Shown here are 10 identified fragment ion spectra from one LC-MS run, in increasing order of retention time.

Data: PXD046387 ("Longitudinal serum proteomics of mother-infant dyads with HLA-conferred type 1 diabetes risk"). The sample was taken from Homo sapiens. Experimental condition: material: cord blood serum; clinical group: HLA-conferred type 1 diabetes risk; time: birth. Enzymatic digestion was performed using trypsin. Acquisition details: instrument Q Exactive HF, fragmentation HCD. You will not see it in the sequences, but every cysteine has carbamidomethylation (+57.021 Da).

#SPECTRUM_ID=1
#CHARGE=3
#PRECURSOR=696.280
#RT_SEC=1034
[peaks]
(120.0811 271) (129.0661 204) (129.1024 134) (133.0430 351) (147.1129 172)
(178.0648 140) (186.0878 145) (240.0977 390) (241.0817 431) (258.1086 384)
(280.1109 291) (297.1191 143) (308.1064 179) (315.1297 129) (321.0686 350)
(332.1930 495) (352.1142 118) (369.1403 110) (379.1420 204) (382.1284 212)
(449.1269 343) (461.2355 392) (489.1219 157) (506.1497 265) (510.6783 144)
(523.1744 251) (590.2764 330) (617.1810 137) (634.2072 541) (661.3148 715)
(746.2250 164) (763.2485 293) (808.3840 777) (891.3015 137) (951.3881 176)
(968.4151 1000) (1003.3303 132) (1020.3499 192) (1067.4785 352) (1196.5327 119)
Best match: CCQGQEQEVCFAEEGQK
Posterior probability: 0.99
Assignments: 147.1129 y1, 332.1930 y3, 461.2355 y4, 590.2764 y5, 661.3148 y6, 808.3840 y7, 968.4151 y8, 1067.4785 y9, 1196.5327 y10, 321.0686 b2, 449.1269 b3, 506.1497 b4, 634.2072 b5, 763.2485 b6, 891.3015 b7, 1020.3499 b8, 129.1024 y1-H2O, 951.3881 y8-NH3, 489.1219 b4-NH3, 617.1810 b5-NH3, 746.2250 b6-NH3, 1003.3303 b8-NH3, 133.0430 a1, 186.0878 int QG, 240.0977 int QE-H2O, 258.1086 int QE, 280.1109 int CF-CO, 297.1191 int GQE-H2O, 308.1064 int CF, 315.1297 int GQE, 379.1420 int CFA, 120.0811 immonium F

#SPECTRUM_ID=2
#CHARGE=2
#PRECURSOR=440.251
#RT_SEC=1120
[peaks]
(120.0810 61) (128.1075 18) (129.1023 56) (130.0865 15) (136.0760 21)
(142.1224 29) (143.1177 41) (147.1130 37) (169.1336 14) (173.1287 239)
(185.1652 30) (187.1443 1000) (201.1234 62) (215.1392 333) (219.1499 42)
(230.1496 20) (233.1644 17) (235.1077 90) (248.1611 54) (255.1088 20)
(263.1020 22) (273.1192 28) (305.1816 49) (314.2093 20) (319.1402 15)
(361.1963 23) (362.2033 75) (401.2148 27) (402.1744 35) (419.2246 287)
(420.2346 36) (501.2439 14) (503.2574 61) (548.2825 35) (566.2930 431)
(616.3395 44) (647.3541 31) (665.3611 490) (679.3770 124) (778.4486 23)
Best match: TLVFASNK
Posterior probability: 0.99
Assignments: 147.1130 y1, 419.2246 y4, 566.2930 y5, 665.3611 y6, 778.4486 y7, 215.1392 b2, 314.2093 b3, 129.1023 y1-H2O, 130.0865 y1-NH3, 401.2148 y4-H2O, 548.2825 y5-H2O, 647.3541 y6-H2O, 187.1443 a2, 255.1088 int ASN-H2O, 273.1192 int ASN, 120.0810 immonium F

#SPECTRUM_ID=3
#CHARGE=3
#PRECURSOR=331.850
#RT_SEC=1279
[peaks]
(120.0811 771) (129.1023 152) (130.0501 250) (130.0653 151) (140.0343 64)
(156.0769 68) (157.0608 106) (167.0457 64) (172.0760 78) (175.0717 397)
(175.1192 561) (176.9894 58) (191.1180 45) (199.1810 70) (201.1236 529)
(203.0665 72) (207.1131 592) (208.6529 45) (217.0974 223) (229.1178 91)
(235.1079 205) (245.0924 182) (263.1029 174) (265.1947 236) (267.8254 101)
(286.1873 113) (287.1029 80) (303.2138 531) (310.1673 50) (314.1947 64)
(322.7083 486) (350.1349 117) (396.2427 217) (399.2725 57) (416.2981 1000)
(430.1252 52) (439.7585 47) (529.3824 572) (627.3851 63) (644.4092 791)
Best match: DSFDIIKR
Posterior probability: 0.99
Assignments: 175.1192 y1, 303.2138 y2, 416.2981 y3, 208.6529 y3^2, 529.3824 y4, 265.1947 y4^2, 644.4092 y5, 322.7083 y5^2, 396.2427 y6^2, 439.7585 y7^2, 203.0665 b2, 350.1349 b3, 286.1873 y2-NH3, 399.2725 y3-NH3, 627.3851 y5-NH3, 314.1947 y5-NH3^2, 175.0717 a2, 201.1236 int DI-CO, 207.1131 int SF-CO, 217.0974 int SF-H2O, 229.1178 int DI, 235.1079 int SF, 263.1029 int FD, 120.0811 immonium F

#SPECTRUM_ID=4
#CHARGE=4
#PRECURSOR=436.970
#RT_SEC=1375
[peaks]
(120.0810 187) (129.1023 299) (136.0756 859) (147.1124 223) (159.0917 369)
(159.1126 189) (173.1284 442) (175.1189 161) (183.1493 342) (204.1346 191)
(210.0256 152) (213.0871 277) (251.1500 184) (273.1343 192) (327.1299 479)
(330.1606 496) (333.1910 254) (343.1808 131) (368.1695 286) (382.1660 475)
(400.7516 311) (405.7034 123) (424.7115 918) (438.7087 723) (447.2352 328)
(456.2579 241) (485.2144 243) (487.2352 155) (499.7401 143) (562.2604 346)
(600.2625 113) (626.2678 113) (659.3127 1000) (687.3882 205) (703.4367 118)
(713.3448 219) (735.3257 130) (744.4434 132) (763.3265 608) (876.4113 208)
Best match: YGGPNHHLPLPDNWK
Posterior probability: 0.98
Assignments: 147.1124 y1, 333.1910 y2, 447.2352 y3, 562.2604 y4, 659.3127 y5, 330.1606 y5^2, 626.2678 b6, 763.3265 b7, 382.1660 b7^2, 876.4113 b8, 438.7087 b8^2, 487.2352 b9^2, 129.1023 y1-H2O, 213.0871 int PD, 251.1500 int HL, 327.1299 int PDN, 136.0756 immonium Y, 159.0917 immonium W

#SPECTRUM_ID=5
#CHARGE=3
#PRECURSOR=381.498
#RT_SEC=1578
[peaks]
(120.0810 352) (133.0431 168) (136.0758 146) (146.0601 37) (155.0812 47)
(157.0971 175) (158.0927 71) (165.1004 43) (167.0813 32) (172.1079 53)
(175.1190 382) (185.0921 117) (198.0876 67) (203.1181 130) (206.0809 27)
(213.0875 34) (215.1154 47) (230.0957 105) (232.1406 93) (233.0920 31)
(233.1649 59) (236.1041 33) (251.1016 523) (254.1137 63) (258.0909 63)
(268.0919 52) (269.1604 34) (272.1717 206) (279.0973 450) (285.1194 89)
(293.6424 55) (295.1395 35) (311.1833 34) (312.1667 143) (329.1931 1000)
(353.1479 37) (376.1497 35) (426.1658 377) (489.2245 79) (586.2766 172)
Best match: DYFMPCPGR
Posterior probability: 0.99
Assignments: 175.1190 y1, 232.1406 y2, 329.1931 y3, 165.1004 y3^2, 489.2245 y4, 586.2766 y5, 293.6424 y5^2, 279.0973 b2, 426.1658 b3, 158.0927 y1-NH3, 215.1154 y2-NH3, 311.1833 y3-H2O, 312.1667 y3-NH3, 251.1016 a2, 155.0812 int PG, 230.0957 int PC-CO, 258.0909 int PC, 120.0810 immonium F, 133.0431 immonium C(cam), 136.0758 immonium Y

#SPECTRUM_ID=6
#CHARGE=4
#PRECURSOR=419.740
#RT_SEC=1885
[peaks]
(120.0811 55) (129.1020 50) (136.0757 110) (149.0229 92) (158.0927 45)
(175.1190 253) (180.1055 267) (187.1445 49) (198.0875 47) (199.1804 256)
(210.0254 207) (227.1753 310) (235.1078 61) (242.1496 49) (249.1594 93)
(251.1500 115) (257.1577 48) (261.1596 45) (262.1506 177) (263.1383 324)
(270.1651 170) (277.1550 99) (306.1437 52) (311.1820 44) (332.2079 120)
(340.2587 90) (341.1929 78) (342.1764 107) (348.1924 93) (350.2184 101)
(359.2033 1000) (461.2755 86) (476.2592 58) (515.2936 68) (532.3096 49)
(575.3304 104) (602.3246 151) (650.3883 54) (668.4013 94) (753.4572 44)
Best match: LLIYAASTLQSGVPSR
Posterior probability: 0.90
Assignments: 175.1190 y1, 262.1506 y2, 359.2033 y3, 180.1055 y3^2, 515.2936 y5, 602.3246 y6, 227.1753 b2, 340.2587 b3, 158.0927 y1-NH3, 341.1929 y3-H2O, 342.1764 y3-NH3, 199.1804 a2, 235.1078 int YA, 242.1496 int LQ, 249.1594 int IY-CO, 277.1550 int IY, 306.1437 int YAA, 348.1924 int IYA, 461.2755 int LIYA, 136.0757 immonium Y

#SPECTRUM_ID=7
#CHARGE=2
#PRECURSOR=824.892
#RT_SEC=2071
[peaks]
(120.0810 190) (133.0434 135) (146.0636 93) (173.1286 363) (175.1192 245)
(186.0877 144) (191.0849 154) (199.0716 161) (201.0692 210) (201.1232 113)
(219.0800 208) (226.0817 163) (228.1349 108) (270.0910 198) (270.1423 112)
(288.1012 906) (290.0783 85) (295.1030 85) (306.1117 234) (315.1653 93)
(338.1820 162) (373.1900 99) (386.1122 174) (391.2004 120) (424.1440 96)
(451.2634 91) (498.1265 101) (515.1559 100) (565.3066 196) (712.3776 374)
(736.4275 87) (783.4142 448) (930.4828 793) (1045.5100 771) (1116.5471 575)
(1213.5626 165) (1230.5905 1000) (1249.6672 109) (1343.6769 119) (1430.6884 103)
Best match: MSSINADFAFNLYR
Posterior probability: 0.99
Assignments: 175.1192 y1, 338.1820 y2, 451.2634 y3, 565.3066 y4, 712.3776 y5, 783.4142 y6, 930.4828 y7, 1045.5100 y8, 1116.5471 y9, 1230.5905 y10, 1343.6769 y11, 219.0800 b2, 306.1117 b3, 1213.5626 y10-NH3, 201.0692 b2-H2O, 288.1012 b3-H2O, 191.0849 a2, 173.1286 int SI-CO, 186.0877 int NA, 201.1232 int SI, 228.1349 int IN, 315.1653 int SIN, 391.2004 int NLY, 120.0810 immonium F

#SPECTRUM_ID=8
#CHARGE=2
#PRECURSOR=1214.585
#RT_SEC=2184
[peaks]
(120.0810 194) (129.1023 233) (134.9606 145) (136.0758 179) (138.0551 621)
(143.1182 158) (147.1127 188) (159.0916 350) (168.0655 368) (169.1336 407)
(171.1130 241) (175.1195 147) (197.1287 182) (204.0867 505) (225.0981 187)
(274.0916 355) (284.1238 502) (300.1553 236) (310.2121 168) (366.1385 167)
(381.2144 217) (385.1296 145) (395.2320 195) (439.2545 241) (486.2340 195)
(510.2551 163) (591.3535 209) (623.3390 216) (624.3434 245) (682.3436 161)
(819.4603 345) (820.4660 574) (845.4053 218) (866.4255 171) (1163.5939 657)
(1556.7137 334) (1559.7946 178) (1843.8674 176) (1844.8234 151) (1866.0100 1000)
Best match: GLEWVSSISSSSSYIYYADSVK
Posterior probability: 0.90
Assignments: 147.1127 y1, 682.3436 y6, 845.4053 y7, 1556.7137 y14, 1843.8674 y17, 171.1130 b2, 300.1553 b3, 486.2340 b4, 129.1023 y1-H2O, 143.1182 a2, 136.0758 immonium Y, 159.0916 immonium W

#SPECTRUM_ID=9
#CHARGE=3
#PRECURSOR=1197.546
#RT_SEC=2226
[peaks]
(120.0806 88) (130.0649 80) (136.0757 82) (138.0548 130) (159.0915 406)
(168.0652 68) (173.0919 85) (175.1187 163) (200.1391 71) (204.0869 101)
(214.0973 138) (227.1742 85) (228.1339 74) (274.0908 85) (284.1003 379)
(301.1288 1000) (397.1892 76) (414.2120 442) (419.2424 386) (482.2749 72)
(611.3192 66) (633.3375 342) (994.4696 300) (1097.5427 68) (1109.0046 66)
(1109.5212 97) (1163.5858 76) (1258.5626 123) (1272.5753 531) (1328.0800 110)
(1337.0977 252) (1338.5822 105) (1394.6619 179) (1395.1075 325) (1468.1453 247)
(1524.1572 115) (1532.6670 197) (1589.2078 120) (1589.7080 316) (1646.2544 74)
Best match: WNILEFDEPTENDAQCLTRPYYSDVDIMR
Posterior probability: 0.90
Assignments: 175.1187 y1, 419.2424 y3, 633.3375 y5, 994.4696 y16^2, 1109.0046 y18^2, 1272.5753 y21^2, 1337.0977 y22^2, 1468.1453 y24^2, 1532.6670 y25^2, 1589.2078 y26^2, 301.1288 b2, 414.2120 b3, 1328.0800 y22-H2O^2, 1524.1572 y25-NH3^2, 284.1003 b2-NH3, 397.1892 b3-NH3, 200.1391 int NI-CO, 227.1742 int IL, 228.1339 int NI, 120.0806 immonium F, 136.0757 immonium Y, 159.0915 immonium W, 1589.7080 y26^2+i

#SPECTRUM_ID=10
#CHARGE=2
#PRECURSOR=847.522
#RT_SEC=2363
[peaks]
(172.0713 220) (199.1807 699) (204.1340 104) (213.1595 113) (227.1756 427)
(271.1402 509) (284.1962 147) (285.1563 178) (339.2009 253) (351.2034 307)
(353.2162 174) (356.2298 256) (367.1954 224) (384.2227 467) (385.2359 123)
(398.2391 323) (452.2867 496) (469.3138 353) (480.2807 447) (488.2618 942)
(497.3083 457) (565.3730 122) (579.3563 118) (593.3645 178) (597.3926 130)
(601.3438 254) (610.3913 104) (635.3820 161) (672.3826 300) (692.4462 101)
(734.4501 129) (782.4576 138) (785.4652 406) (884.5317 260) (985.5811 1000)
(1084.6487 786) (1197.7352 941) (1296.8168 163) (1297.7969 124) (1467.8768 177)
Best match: LLGNVLVTVLAIHFGK
Posterior probability: 0.99
Assignments: 204.1340 y2, 351.2034 y3, 488.2618 y4, 601.3438 y5, 672.3826 y6, 785.4652 y7, 884.5317 y8, 985.5811 y9, 1084.6487 y10, 1197.7352 y11, 1467.8768 y14, 227.1756 b2, 284.1962 b3, 398.2391 b4, 497.3083 b5, 610.3913 b6, 480.2807 b5-NH3, 593.3645 b6-NH3, 199.1807 a2, 469.3138 a5, 172.0713 int GN, 213.1595 int VL, 271.1402 int GNV, 285.1563 int LGN, 384.2227 int LGNV